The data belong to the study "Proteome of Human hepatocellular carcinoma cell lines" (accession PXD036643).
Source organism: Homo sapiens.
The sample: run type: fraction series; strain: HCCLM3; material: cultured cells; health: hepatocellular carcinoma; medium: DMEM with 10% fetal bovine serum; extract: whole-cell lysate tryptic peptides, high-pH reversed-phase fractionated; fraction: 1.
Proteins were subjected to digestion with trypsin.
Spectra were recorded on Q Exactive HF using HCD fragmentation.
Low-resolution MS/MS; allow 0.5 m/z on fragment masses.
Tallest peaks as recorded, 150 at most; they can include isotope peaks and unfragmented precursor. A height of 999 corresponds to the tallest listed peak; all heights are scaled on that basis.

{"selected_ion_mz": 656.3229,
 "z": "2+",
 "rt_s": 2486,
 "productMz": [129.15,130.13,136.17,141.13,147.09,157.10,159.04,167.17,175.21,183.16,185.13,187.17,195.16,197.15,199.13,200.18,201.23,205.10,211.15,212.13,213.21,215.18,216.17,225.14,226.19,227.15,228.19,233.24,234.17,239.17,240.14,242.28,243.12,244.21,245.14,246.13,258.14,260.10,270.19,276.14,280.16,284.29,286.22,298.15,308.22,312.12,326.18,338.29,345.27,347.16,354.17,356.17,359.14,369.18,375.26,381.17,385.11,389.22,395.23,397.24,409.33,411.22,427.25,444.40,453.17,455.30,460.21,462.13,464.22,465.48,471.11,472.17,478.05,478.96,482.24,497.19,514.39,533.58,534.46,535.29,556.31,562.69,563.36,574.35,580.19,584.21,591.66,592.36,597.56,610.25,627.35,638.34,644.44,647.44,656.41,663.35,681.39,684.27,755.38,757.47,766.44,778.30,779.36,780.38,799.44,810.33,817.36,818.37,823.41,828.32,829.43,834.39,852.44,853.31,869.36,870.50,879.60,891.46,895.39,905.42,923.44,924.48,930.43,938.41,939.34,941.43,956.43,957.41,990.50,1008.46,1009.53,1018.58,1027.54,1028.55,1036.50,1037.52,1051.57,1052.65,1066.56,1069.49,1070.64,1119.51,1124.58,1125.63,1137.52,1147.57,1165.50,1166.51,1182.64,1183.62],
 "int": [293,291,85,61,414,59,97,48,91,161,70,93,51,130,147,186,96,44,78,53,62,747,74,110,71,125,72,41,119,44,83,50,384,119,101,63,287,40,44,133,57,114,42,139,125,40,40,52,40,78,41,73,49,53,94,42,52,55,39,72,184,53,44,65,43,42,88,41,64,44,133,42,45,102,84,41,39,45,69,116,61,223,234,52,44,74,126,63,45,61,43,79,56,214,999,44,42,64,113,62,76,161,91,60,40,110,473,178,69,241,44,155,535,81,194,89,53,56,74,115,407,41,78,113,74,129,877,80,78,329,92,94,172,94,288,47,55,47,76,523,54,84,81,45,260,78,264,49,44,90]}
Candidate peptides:
1. ELISNASDALEK + a sodium ion in place of a proton (+21.982 Da) (site open) | 0.90
Protein: Heat shock protein 75 kDa, mitochondrial (TRAP1, Q12931)
Protein positions: 115-126
Taxon: Homo sapiens
Precursor neutral mass: 1310.631 Da
Marked peaks: 147.09 = y1+, 276.14 = y2+, 389.22 = y3+, 460.21 = y4+, 684.27 = y6+, 755.38 = y7+, 869.36 = y8+, 956.43 = y9+, 478.96 = y9++, 1069.49 = y10+, 535.29 = y10++, 1182.64 = y11+, 243.12 = b2+, 356.17 = b3+, 852.44 = b8+, 923.44 = b9+, 1036.50 = b10+, 1165.50 = b11+, 129.15 = y1-H2O+, 258.14 = y2-H2O+, 938.41 = y9-H2O+, 1051.57 = y10-H2O+, 225.14 = b2-H2O+, 338.29 = b3-H2O+, 610.25 = b6-H2O+, 834.39 = b8-H2O+, 905.42 = b9-H2O+, 1147.57 = b11-H2O+, 215.18 = a2+, 647.44 = prec-H2O++, 853.31 = b8+ 13C, 870.50 = y8+ 13C, 924.48 = b9+ 13C, 957.41 = y9+ 13C, 1037.52 = b10+ 13C, 1070.64 = y10+ 13C, 1166.51 = b11+ 13C